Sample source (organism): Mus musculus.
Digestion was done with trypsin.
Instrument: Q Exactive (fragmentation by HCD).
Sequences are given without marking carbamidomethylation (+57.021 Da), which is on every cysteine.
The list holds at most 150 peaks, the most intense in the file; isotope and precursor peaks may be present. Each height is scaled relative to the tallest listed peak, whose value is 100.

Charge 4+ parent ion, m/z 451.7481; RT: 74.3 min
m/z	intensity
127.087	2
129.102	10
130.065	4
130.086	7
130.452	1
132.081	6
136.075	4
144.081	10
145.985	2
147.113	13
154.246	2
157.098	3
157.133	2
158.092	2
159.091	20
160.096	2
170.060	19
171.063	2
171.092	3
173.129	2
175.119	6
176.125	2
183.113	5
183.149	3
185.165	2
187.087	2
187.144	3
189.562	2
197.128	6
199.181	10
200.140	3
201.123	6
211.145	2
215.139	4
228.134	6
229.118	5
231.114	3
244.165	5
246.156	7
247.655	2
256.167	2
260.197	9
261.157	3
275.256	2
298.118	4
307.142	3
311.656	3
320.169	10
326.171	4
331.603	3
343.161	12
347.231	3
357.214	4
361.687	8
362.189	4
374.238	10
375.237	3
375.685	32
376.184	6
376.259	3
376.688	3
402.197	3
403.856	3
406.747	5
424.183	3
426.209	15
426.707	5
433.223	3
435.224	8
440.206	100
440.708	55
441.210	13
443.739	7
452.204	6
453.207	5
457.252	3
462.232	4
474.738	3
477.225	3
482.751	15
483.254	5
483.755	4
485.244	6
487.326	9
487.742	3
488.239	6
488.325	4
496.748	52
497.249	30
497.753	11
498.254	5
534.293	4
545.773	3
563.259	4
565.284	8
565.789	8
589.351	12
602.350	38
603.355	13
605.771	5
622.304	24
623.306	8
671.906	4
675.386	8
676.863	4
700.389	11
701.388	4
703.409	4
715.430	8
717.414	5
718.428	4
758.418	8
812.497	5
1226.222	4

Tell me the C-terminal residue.
K (lysine).

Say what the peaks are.
y1-H2O = 129.102 | y1-NH3 = 130.086 | y1 = 147.113 | internal-LP-CO = 183.149 | internal-LN-CO = 200.140 | internal-LD-CO = 201.123 | internal-LP = 211.145 | internal-LN = 228.134 | internal-LD = 229.118 | y4++ = 244.165 | y2 = 260.197 | b5++ = 311.656 | internal-PLD = 326.171 | internal-DLN = 343.161 | y3-NH3 = 357.214 | y3 = 374.238 | b6++ = 375.685 | b6++ iso1 = 376.184 | b6++ iso2 = 376.688 | y7++ = 406.747 | b7++ = 440.206 | b7++ iso1 = 440.708 | b7++ iso2 = 441.210 | a4 = 457.252 | b4 = 485.244 | y4 = 487.326 | b8-H2O++ = 487.742 | b8-NH3++ = 488.239 | y4 iso1 = 488.325 | b8++ = 496.748 | b8++ iso1 = 497.249 | b8++ iso2 = 497.753 | b8++ iso3 = 498.254 | y5 = 602.350 | y5 iso1 = 603.355 | b5 = 622.304 | b5 iso1 = 623.306 | y6 = 715.430

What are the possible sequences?
RAQEHQELPLDLNLK
How sure: 99%

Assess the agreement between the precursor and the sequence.
By calculation the m/z is 451.7483, which means an error of -0.3 ppm.